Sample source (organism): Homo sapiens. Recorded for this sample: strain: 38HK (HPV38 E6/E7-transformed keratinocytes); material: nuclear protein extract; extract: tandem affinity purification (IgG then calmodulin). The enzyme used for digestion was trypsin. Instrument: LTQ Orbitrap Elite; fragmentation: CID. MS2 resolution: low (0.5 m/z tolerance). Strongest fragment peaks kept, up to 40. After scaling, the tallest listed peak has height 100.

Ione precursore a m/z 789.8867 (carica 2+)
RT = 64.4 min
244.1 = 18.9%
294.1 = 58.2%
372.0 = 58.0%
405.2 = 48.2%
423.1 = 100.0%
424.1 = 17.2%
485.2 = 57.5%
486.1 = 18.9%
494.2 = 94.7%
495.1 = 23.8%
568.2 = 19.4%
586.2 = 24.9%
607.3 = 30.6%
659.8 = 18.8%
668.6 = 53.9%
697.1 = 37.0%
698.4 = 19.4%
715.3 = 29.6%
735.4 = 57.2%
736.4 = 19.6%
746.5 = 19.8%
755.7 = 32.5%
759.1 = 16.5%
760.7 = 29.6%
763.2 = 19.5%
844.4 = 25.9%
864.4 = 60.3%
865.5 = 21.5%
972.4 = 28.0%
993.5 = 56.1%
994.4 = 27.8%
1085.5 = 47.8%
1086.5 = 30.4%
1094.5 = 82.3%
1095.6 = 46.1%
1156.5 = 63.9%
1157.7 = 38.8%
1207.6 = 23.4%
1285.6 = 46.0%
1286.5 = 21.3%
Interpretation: (cam)-ADQLTEEQIAEFK
Match probability: 0.75
Peaks accounted for: y2 294.1; y3 423.1; y4 494.2; y5 607.3; y6 735.4; y7 864.4; y8 993.5; y9 1094.5; y10 1207.6; y11++ 668.6; b2 244.1; b3 372.0; b4 485.2; b5 586.2; b6 715.3; b7 844.4; b8 972.4; b9 1085.5; b10 1156.5; b11 1285.6; y3-H2O 405.2; b5-H2O 568.2; y3 13C 424.1; b4 13C 486.1; y4 13C 495.1; y6 13C 736.4; y7 13C 865.5; y8 13C 994.4; b9 13C 1086.5; y9 13C 1095.6; b10 13C 1157.7; b11 13C 1286.5